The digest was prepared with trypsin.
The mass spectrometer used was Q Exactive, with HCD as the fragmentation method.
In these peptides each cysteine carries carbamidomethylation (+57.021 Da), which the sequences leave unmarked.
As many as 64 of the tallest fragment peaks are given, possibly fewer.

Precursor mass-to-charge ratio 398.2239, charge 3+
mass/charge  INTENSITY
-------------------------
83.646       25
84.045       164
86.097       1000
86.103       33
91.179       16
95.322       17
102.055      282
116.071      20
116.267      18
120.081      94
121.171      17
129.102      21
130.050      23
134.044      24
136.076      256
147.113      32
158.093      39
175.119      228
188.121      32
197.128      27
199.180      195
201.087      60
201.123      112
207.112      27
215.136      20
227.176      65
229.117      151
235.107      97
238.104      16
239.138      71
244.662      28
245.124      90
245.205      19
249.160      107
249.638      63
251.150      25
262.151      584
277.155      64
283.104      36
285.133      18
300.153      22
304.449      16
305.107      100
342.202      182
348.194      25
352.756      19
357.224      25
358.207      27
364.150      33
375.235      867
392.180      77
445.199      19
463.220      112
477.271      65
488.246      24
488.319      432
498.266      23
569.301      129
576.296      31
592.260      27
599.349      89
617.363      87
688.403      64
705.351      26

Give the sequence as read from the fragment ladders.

A neutral mass of 1191.650 Da follows from the precursor at m/z 398.2239 with charge 3+.

y series | from C-terminus | start H2O + H+ (19.018):
y1 175.119: +156.101 = R
y2 262.151: +87.032 = S
y3 375.235: +113.084 = L/I
y4 488.319: +113.084 = L/I
y5 617.363: +129.044 = E
y6 688.403: +71.040 = A
From the end of the y ladder to the whole peptide (MH+): 504.25 = a stretch that the mass alone does not identify

b series | from N-terminus | start H+ (1.007):
b2 229.117: +228.110 = a gap consistent with D + L/I, or E + V, or M + P
b3 342.202: +113.085 = L/I
b5 576.296: +234.094 = a gap consistent with A + Y, or F + S, or H + P
b6 705.351: +129.055 = E

Joining the ladders at b 342.202 and y 688.403: 163.06 = Y

Reading, N- to C-terminus: <gap 228.110>LYAELLSR (unresolved stretches are given as masses). Any L could be I.

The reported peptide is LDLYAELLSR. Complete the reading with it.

LD accounts for the 228.110 gap (calc. 228.111).
Peptide mass: 1191.650 Da (calculated).

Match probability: 99%
Identified fragments:
84.045	imm E-H2O
86.097	imm L/I
102.055	imm E
136.076	imm Y
158.093	y_1-NH3
175.119	y_1
188.121	y_3++
199.180	int. LL-CO
201.087	int. AE
201.123	a_2
207.112	int. YA-CO
227.176	int. LL
229.117	b_2
235.107	int. YA
244.662	y_4++
245.124	y_2-NH3
249.160	int. LY-CO
262.151	y_2
277.155	int. LY
342.202	b_3
348.194	int. LYA
357.224	y_3-H2O
358.207	y_3-NH3
364.150	int. YAE
375.235	y_3
392.180	int. DLY
463.220	int. DLYA
488.319	y_4
576.296	b_5
599.349	y_5-H2O
617.363	y_5
688.403	y_6
705.351	b_6